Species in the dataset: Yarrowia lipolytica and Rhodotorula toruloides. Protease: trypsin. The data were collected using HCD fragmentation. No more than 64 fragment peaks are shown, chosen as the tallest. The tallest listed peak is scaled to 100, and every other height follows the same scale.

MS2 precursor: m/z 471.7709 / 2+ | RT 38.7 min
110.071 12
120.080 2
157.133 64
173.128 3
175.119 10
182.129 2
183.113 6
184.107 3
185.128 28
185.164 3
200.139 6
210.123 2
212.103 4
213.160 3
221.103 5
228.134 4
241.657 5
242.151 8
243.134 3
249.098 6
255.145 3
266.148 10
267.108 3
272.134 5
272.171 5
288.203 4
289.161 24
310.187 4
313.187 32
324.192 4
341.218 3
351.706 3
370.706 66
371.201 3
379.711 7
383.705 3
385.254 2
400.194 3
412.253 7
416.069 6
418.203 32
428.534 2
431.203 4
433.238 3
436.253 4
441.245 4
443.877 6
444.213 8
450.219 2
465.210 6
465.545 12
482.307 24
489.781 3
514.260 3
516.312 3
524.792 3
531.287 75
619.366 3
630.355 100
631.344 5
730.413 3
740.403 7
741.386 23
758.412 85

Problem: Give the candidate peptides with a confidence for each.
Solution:
* ALQVLENR - 99%

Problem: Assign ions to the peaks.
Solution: 175.119: y1; 289.161: y2; 418.203: y3; 531.287: y4; 266.148: y4++; 630.355: y5; 758.412: y6; 379.711: y6++; 436.253: y7++; 185.128: b2; 313.187: b3; 412.253: b4; 272.134: y2-NH3; 400.194: y3-H2O; 514.260: y4-NH3; 740.403: y6-H2O; 741.386: y6-NH3; 370.706: y6-H2O++; 371.201: y6-NH3++; 157.133: a2; 185.164: int VL-CO; 200.139: int QV-CO; 213.160: int VL; 228.134: int QV; 242.151: int LQ; 243.134: int LE; 341.218: int LQV